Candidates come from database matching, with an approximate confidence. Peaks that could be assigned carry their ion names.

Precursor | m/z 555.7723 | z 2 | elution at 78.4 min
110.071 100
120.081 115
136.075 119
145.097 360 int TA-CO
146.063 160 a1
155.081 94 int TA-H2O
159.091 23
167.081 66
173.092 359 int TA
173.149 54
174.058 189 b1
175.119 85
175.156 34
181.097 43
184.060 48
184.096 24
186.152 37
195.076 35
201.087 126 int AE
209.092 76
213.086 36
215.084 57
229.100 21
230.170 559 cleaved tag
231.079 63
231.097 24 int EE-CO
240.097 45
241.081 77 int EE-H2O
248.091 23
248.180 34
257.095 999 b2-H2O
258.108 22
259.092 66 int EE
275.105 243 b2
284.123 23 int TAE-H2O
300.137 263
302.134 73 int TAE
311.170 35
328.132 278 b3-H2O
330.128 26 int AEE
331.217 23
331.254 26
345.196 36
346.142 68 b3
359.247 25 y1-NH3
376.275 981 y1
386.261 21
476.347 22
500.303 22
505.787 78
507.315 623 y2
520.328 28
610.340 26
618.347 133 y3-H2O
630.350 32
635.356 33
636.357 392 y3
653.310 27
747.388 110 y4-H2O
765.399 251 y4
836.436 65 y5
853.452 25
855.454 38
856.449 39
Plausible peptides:
1) [+42.0106]-MTAEEMK[+229.1629] (confidence 99%)
PTMs: acetylation on the N-terminus and a TMT 6/10/11-plex tag on K7
Chemical formula: C43[13C]4H80N9[15N]O16S2
Monoisotopic mass: 1109.5300 Da
Matched intensity: 77%
Bonds covered: 6 of 6
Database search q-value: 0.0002
From protein: Peptidyl-prolyl cis-trans isomerase FKBP4 (FKBP4, Q02790)
Protein positions: 1-7
Precursor neutral mass: 1109.530 Da

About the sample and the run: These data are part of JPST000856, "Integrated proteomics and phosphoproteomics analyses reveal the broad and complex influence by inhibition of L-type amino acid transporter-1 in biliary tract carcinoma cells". In terms of species, the sample is from Homo sapiens. The sample: strain: KKU-055; material: biliary tract cancer cells; extract: whole proteome. Proteins were digested with trypsin. MS instrument: Q Exactive.